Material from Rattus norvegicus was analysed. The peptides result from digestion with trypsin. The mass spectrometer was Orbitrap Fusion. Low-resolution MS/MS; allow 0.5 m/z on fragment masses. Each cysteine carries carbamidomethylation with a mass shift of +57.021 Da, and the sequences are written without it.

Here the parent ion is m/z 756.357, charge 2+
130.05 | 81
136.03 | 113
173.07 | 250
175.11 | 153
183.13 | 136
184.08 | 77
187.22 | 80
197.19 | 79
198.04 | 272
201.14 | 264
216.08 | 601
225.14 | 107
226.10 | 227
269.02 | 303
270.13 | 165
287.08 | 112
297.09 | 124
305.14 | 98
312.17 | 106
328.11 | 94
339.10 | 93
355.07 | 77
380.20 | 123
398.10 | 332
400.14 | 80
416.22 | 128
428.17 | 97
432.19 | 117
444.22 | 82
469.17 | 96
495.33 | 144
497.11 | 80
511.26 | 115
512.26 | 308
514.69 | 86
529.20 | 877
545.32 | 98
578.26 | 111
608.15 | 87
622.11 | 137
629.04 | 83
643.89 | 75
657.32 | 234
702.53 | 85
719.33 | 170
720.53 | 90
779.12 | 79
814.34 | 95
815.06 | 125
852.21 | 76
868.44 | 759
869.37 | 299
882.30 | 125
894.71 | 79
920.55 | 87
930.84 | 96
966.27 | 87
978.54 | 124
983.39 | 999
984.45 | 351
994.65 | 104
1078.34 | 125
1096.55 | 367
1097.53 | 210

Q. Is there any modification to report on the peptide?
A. No.

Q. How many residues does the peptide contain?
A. It has 13 residues.

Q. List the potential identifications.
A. EASQIDNPQPQER (almost certain, 99%)

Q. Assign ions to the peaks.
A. 173.07 a2 | 175.11 y1 | 183.13 b2-H2O | 201.14 b2 | 287.08 y2-NH3 | 398.10 b4-H2O | 416.22 b4 | 432.19 y3 | 511.26 b5-H2O or y4-H2O | 512.26 b5-NH3 or y4-NH3 | 529.20 y4 or b5 | 657.32 y5 | 868.44 y7 | 869.37 y7 iso1 | 983.39 y8 or b9 | 1096.55 y9 | 1097.53 y9 iso1

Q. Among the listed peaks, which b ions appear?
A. b2 and b4.

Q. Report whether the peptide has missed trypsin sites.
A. There are none.